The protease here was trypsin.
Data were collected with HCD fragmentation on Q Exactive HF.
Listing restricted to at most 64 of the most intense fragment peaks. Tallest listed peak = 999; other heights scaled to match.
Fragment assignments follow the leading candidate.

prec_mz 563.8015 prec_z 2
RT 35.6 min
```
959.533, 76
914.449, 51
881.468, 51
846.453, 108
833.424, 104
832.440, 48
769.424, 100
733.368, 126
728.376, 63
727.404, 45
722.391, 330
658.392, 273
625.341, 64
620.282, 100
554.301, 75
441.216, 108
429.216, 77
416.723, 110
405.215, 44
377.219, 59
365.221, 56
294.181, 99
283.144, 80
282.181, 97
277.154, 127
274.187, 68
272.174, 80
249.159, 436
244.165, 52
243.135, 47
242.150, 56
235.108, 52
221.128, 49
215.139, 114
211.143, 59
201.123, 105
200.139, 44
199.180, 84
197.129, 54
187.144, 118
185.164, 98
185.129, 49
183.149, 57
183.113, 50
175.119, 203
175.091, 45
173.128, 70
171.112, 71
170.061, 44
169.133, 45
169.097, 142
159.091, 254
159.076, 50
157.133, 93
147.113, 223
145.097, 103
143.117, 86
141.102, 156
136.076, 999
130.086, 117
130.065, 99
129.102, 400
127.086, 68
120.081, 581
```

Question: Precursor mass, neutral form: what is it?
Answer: In daltons, 1125.588, from (m/z − 1.00728) × 2.

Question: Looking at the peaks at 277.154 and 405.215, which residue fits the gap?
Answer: The match is glutamine (Q): gap 128.061, residue mass 128.059.

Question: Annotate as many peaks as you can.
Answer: {"147.113": "y1", "294.181": "y2", "441.216": "y3", "554.301": "y4", "625.341": "y5", "722.391": "y6", "277.154": "b2", "405.215": "b3", "833.424": "b7", "129.102": "y1-H2O", "130.086": "y1-NH3", "658.392": "y6-CH4SO", "769.424": "b7-CH4SO", "249.159": "a2", "377.219": "a3", "141.102": "int PA-CO", "157.133": "int AI-CO", "169.097": "int PA", "185.129": "int AI", "242.150": "int LQ", "282.181": "int PAI", "429.216": "int PAIM[Oxidation]", "120.081": "immonium F", "136.076": "immonium Y"}

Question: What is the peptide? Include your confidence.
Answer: YLQPAIM[Oxidation]FK, 0.99

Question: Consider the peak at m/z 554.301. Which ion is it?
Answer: The signal at m/z 554.301 is annotated y4: the last 4 residues (IMFK), charge 1+.